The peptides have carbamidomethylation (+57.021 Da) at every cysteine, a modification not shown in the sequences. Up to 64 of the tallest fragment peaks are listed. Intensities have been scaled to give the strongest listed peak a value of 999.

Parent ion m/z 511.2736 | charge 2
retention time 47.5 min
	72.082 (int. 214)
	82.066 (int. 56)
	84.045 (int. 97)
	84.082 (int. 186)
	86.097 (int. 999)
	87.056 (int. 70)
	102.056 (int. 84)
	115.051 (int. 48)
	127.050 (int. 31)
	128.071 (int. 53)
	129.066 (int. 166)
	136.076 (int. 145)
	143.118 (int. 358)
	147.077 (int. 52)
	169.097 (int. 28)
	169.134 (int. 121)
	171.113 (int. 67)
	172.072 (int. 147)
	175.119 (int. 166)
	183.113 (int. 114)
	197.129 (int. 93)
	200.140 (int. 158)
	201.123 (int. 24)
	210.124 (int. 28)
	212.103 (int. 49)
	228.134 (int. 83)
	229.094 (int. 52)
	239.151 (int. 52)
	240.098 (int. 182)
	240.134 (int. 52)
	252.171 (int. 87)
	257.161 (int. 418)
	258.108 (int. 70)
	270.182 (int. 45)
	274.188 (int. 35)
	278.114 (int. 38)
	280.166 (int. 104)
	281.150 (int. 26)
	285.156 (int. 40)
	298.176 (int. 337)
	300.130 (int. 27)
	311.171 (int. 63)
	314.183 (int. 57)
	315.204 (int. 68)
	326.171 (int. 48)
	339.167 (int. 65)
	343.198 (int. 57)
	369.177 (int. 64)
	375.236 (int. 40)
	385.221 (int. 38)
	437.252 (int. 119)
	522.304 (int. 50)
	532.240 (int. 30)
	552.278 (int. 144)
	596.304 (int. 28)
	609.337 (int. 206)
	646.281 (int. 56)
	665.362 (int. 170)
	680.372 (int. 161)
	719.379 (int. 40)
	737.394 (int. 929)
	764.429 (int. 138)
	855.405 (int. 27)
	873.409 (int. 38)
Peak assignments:
175.119  y1
274.188  y2
375.236  y3
522.304  y4
609.337  y5
680.372  y6
737.394  y7
115.051  b2
172.072  b3
285.156  b4
257.161  y2-NH3
719.379  y7-H2O
87.056  a2
129.066  int GA
143.118  int GI-CO
171.113  int GI
183.113  int TV-H2O
201.123  int TV
228.134  int GGI
72.082  Imm-V
86.097  Imm-L/I
First choice: GGGIGASFTVR
Probability correct: 0.99
Modified residues: none
Monoisotopic mass: 1020.5352 Da
Intensity explained: 56%
Bonds covered: 9 of 10
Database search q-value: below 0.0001
Protein's organism: Paracoccus denitrificans

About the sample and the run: Sample from Paracoccus denitrificans PD1222. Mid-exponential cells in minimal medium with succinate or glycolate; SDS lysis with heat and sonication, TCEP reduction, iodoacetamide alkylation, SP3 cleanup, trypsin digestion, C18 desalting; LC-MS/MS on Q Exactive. Sample details: strain: PD1222; material: cells; time: mid-exponential phase; extract: SDS lysate, tryptic peptides (SP3). The enzyme used for digestion was trypsin. What were the spectra measured on? Q Exactive.